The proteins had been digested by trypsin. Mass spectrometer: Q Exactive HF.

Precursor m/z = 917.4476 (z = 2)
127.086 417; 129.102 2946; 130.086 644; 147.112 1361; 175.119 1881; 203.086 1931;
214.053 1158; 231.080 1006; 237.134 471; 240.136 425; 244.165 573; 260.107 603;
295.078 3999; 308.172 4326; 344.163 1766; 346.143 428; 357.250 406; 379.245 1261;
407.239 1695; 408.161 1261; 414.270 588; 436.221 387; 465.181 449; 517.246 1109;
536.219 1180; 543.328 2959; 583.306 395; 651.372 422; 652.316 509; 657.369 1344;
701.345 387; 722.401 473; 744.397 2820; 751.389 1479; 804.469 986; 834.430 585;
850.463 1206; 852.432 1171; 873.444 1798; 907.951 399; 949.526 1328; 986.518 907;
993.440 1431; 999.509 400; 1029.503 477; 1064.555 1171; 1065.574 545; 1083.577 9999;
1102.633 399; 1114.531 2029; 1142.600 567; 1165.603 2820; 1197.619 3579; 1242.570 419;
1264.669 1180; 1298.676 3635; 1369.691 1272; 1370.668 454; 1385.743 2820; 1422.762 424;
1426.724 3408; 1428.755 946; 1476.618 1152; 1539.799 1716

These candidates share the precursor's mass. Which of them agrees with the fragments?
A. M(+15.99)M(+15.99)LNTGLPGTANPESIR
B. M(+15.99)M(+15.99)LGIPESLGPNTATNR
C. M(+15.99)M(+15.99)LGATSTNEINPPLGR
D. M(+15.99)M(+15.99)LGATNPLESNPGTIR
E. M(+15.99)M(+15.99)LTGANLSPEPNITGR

D = M(+15.99)M(+15.99)LGATNPLESNPGTIR. How many b and y ions does each candidate match? 5 for A, 7 for B, 10 for C, 16 for D and 8 for E.

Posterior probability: 99%
Identified fragments:
175.119  y1
543.328  y5
657.369  y6
744.397  y7
873.444  y8
986.518  y9
1083.577  y10
1197.619  y11
1298.676  y12
1369.691  y13
1426.724  y14
1539.799  y15
295.078  b2
408.161  b3
465.181  b4
536.219  b5
1065.574  y10-H2O
231.080  b2-CH4SO
344.163  b3-CH4SO